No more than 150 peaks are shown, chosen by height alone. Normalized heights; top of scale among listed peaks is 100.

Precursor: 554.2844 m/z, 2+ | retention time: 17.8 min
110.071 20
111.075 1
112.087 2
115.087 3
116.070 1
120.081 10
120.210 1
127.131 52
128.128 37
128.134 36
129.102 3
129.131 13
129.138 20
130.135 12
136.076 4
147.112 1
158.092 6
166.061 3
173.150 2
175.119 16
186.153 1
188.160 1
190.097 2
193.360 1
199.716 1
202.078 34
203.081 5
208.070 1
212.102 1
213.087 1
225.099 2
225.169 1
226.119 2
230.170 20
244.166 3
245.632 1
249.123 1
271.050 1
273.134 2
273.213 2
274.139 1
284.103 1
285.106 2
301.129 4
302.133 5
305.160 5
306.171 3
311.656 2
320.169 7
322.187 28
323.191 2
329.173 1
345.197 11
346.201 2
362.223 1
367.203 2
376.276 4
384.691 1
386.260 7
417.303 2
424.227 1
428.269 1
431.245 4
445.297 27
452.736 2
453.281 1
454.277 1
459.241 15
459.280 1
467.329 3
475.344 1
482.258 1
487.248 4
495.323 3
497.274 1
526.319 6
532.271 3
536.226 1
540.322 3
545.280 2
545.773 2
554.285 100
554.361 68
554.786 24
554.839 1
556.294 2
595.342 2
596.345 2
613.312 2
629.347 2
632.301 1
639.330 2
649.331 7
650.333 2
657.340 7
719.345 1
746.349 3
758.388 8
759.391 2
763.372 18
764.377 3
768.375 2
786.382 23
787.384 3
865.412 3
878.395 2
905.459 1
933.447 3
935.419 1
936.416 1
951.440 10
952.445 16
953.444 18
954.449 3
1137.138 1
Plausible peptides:
#1 [TMT6plex]-DNPTEFR, 98%
PTMs: a TMT 6/10/11-plex tag on the N-terminus
Calculated monoisotopic mass: 1106.5559 Da
Precursor mass error: -1.5 ppm
Intensity explained: 60%
Measured neutral mass: 1106.554 Da
Residues the ladder does not order: none
Assignments:
* 112.087 = immonium R-NH3
* 120.081 = immonium F
* 127.131 = reporter ion
* 128.128 = reporter ion
* 128.134 = reporter ion
* 129.131 = reporter ion
* 129.138 = reporter ion
* 130.135 = reporter ion
* 158.092 = y1-NH3
* 175.119 = y1
* 230.170 = whole tag
* 305.160 = y2-NH3
* 322.187 = y2
* 323.191 = y2 isotope
* 345.197 = b1
* 346.201 = b1 isotope
* 431.245 = a2
* 459.241 = b2
* 545.280 = precursor-H2O^2
* 545.773 = precursor-NH3^2
* 554.285 = precursor^2
* 554.786 = precursor^2 isotope
* 556.294 = b3
* 629.347 = a4
* 632.301 = y5-NH3
* 639.330 = b4-H2O
* 649.331 = y5
* 650.333 = y5 isotope
* 657.340 = b4
* 746.349 = y6-NH3
* 758.388 = a5
* 759.391 = a5 isotope
* 763.372 = y6
* 764.377 = y6 isotope
* 768.375 = b5-H2O
* 786.382 = b5
* 787.384 = b5 isotope
* 905.459 = a6
* 933.447 = b6

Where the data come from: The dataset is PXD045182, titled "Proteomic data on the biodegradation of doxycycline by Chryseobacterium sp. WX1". Organism: Chryseobacterium sp. P567. Sample details: strain: WX1; material: cells; time: 24 h; medium: doxycycline degradation medium. Protease used: trypsin. MS/MS on Orbitrap Exploris 480, fragmentation by HCD.